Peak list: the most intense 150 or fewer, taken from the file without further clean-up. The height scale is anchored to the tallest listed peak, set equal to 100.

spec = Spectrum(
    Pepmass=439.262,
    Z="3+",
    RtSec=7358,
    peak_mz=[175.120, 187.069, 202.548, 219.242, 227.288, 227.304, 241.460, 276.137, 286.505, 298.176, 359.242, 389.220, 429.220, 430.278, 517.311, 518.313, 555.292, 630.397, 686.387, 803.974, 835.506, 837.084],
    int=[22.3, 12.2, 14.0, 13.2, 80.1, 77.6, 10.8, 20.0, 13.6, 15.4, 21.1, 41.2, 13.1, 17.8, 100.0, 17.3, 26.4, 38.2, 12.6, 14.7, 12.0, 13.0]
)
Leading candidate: QFLPSIISAALR [99%]
PTMs: none
Chemical formula: C61H102N16O16
Monoisotopic mass: 1314.7660 Da
Matched intensity: 55%
Backbone bonds with an ion: 7 of 11
Peptide ends: one end was not made by the enzyme
Peak labels: y_1 (175.120), y_3 (359.242), y_4 (430.278), y_5 (517.311), y_6 (630.397), b_2 (276.137), b_3 (389.220), b_6 (686.387), b_5-H2O (555.292), int. LPS (298.176), y_5 13C (518.313)

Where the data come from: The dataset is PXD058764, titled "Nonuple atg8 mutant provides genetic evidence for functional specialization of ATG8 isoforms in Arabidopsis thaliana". The specimen is from Arabidopsis thaliana. The sample: strain: Col-0; material: seedlings, 7-day-old; extract: streptavidin pull-down of biotinylated proteins, on-bead trypsin digest. Digestion was done with trypsin. Acquisition: HCD on Orbitrap Exploris 480.